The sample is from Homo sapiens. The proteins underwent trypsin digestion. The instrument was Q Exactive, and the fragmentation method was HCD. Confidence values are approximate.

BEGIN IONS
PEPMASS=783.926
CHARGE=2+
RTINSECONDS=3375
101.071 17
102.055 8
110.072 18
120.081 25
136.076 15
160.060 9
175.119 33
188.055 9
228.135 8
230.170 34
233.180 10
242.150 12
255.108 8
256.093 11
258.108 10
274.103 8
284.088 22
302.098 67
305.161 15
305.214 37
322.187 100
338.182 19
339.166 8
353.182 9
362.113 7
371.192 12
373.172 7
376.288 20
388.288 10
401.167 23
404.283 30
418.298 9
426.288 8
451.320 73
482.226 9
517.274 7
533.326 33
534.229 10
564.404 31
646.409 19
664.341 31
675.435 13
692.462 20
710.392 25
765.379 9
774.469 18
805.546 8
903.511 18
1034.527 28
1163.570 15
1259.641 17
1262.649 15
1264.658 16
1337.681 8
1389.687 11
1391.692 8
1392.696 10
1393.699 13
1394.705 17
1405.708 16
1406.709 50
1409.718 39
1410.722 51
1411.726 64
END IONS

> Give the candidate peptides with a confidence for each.
(tmtpro)-VELQELNDRF
Confidence in the match: very strong

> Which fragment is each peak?
322.187 is y2 | 664.341 is y5 | 1034.527 is y8 | 1163.570 is y9 | 404.283 is b1 | 533.326 is b2 | 646.409 is b3 | 774.469 is b4 | 903.511 is b5 | 305.161 is y2-NH3 | 534.229 is y4-NH3 | 376.288 is a1 | 353.182 is int(ELQ-H2O) | 371.192 is int(ELQ) | 101.071 is immonium Q | 102.055 is immonium E | 120.081 is immonium F | 305.214 is tag ion

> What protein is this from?
Vimentin (VIM, P08670), residues 105 to 114; the same sequence is also encoded elsewhere (other genes: 1).

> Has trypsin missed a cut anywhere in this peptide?
1 left uncut: after R9.